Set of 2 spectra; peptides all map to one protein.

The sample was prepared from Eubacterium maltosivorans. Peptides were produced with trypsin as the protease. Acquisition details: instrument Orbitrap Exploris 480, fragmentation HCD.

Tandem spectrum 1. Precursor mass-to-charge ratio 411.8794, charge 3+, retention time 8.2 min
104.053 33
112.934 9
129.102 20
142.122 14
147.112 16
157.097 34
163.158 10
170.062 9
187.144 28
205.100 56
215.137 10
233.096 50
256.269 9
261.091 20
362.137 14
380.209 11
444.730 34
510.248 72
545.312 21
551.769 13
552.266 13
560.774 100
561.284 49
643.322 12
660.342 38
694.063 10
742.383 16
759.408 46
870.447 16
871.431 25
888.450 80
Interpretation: ITMEVDRQNK (confidence 99%)
Annotated peaks: immonium M at 104.053, y1-H2O+ at 129.102, y1+ at 147.112, a2+ at 187.144, internal-TM-CO at 205.100, b2+ at 215.137, internal-TM at 233.096, internal-ME at 261.091, internal-TME at 362.137, y6++ at 380.209, y7++ at 444.730, y8++ at 510.248, y4+ at 545.312, y9-H2O++ at 551.769, y9-NH3++ at 552.266, y9++ at 560.774, y5-NH3+ at 643.322, y5+ at 660.342, y6-NH3+ at 742.383, y6+ at 759.408, y7-H2O+ at 870.447, y7-NH3+ at 871.431, y7+ at 888.450

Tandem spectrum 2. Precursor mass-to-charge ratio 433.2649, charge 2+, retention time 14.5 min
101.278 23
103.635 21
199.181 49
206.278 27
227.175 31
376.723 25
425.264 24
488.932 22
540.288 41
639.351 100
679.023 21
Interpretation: LLVDHLR (confidence 99%)
Annotated peaks: a2+ at 199.181, b2+ at 227.175, y6++ at 376.723, y3+ at 425.264, y4+ at 540.288, y5+ at 639.351

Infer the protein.
Prephenate dehydrogenase (CPZ25_013970, A0A4P9CC05).

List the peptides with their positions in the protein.
LLVDHLR (107-113), ITMEVDRQNK (283-292).

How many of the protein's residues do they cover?
Together they cover 17 out of 300 residues (6%).